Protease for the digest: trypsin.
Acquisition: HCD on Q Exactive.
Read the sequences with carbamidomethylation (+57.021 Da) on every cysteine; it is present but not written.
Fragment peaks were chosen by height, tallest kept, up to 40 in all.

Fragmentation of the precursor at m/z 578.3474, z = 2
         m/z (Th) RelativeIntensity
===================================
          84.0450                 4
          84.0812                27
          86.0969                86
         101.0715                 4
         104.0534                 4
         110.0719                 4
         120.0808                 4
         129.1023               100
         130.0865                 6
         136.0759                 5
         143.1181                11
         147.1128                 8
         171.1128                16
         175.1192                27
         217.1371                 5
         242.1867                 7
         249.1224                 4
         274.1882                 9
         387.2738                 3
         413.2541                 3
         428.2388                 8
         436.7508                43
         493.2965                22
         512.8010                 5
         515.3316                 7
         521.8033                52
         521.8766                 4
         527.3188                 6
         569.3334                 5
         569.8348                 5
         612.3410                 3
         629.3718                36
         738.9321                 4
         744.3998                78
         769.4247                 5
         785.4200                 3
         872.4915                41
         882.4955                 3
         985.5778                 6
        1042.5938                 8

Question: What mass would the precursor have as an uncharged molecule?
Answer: 1154.680 Da. Working: subtract the proton mass 1.00728 from the m/z, then multiply by 2.

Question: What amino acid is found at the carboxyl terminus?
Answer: Residue: arginine (R).

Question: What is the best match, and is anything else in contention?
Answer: LGLKDNQIVR - almost certain

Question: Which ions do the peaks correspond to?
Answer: L/I immonium (86.10), y6 (744.40), y9 2+ (521.80), y7 2+ (436.75), y7 (872.49), y5 (629.37), K-NH3 immonium (84.08), y1 (175.12), y8 2+ (493.30), b2 (171.11), a2 (143.12), y2 (274.19), y9 (1042.59), y7-NH3 2+ (428.24), y4 (515.33), int. LK (242.19), b5 (527.32), y8 (985.58), prec-NH3 2+ (569.83), y9-H2O 2+ (512.80), prec-H2O 2+ (569.33), b7 (769.42), Q-NH3 immonium (84.05), Q immonium (101.07), b8 (882.50), y5-NH3 (612.34), y3 (387.27)